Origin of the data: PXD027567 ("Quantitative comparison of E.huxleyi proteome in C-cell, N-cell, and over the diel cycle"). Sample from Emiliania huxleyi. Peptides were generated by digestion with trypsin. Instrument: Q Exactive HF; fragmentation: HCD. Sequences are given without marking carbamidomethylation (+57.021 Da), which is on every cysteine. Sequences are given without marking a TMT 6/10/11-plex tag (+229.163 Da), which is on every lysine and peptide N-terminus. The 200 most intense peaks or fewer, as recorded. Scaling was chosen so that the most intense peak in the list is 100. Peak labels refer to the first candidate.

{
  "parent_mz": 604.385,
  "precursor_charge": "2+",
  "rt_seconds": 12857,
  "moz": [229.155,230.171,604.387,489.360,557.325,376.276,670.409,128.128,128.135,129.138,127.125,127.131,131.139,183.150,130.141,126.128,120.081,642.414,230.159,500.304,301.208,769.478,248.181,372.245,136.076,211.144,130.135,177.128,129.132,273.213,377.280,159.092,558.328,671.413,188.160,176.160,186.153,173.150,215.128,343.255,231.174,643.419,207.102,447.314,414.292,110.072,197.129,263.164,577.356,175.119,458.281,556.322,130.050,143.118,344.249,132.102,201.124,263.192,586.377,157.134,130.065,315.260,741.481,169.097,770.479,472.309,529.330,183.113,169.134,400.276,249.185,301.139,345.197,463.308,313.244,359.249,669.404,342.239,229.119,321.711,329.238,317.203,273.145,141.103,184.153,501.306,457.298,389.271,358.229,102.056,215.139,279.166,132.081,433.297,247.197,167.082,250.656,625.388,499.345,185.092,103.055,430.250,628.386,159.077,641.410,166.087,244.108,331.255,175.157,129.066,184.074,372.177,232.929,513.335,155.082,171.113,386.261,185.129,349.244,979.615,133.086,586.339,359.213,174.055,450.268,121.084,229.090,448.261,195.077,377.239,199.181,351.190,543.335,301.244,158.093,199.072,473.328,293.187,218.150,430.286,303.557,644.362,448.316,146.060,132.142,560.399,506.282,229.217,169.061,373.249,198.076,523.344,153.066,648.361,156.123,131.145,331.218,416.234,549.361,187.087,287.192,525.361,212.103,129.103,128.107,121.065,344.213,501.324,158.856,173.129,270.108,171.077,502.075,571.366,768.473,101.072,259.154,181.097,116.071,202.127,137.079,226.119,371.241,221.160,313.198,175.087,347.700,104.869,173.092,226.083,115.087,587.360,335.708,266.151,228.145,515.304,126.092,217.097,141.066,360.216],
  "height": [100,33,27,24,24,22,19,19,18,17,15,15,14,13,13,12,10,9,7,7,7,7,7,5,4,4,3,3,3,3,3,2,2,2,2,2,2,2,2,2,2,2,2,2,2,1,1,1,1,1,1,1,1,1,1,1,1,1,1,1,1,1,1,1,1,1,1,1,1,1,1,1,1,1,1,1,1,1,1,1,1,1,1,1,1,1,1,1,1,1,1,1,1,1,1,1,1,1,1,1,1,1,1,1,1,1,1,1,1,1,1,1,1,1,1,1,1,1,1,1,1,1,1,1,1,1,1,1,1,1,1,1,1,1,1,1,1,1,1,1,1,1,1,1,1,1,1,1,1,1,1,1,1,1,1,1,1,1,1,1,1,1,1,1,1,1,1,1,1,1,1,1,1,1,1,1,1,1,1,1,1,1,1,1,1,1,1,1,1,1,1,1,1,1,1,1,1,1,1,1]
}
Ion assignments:
132.102	y1
229.155	y2
342.239	y3
301.208	b1
372.245	b2
500.304	b3
557.325	b4
670.409	b5
769.478	b6
979.615	b8
211.144	y2-H2O
273.213	a1
344.249	a2
472.309	a3
529.330	a4
642.414	a5
741.481	a6
604.387	precursor++
143.118	internal GI-CO
169.134	internal VP-CO
171.113	internal GI
197.129	internal VP
101.072	imm. Q
230.171	cleaved tag
126.128	reporter
127.125	reporter
127.131	reporter
128.128	reporter
128.135	reporter
129.132	reporter
129.138	reporter
130.135	reporter
130.141	reporter
131.139	reporter
131.145	reporter
230.159	y2 isotope
231.174	cleaved tag isotope
373.249	b2 isotope
501.306	b3 isotope
558.328	b4 isotope
643.419	a5 isotope
671.413	b5 isotope
770.479	b6 isotope
Proposed sequence: AAQGIVPLPL (near certain, 99%)
Formula: C54[13C]4H99N12[15N]O14
Intensity explained: 70%
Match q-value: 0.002
Termini: one end was not made by the enzyme
Order taken from the database: none